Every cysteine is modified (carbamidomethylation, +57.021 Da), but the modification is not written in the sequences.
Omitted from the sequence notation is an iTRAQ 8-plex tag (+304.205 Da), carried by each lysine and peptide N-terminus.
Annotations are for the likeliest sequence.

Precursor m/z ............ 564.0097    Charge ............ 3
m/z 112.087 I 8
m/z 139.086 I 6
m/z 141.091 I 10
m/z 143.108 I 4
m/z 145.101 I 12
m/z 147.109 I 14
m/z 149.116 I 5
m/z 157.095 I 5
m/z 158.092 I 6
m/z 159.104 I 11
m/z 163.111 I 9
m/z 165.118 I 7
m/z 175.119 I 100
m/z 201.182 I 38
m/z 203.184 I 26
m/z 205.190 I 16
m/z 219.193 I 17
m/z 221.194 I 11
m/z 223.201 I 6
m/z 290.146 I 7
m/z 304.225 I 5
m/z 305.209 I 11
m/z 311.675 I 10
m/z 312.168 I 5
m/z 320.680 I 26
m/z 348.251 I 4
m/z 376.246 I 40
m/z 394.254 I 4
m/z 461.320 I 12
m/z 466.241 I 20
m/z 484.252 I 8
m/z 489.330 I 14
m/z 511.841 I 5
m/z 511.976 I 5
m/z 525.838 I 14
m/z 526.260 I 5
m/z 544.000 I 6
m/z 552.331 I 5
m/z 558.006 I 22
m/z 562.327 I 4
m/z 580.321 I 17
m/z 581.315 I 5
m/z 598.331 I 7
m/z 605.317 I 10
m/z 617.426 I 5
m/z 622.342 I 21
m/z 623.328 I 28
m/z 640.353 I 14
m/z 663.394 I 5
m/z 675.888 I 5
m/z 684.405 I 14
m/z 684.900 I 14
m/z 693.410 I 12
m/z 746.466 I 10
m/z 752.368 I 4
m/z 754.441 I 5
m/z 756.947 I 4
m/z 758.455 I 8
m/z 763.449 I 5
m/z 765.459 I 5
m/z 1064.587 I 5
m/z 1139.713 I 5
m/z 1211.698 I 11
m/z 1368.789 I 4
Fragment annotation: 112.087 [Imm-R-17], 158.092 [y1-17], 175.119 [y1], 290.146 [y2], 311.675 [y5-18(2+)], 312.168 [y5-17(2+)], 320.680 [y5(2+)], 348.251 [a1], 376.246 [b1], 461.320 [b3(2+)], 466.241 [int PPRD], 489.330 [b2], 525.838 [b4(2+)], 558.006 [prec-18(3+)], 622.342 [y5-18], 623.328 [y5-17], 640.353 [y5], 752.368 [y6-17], 758.455 [b8(2+)]
Possible peptides:
#1 ALKEPPRDR (0.99)
Modifications: only the fixed ones
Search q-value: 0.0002
Order taken from the database: P5-R7

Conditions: Organism: Capra hircus. The peptides result from digestion with trypsin. Mass spectrometer: Q Exactive HF.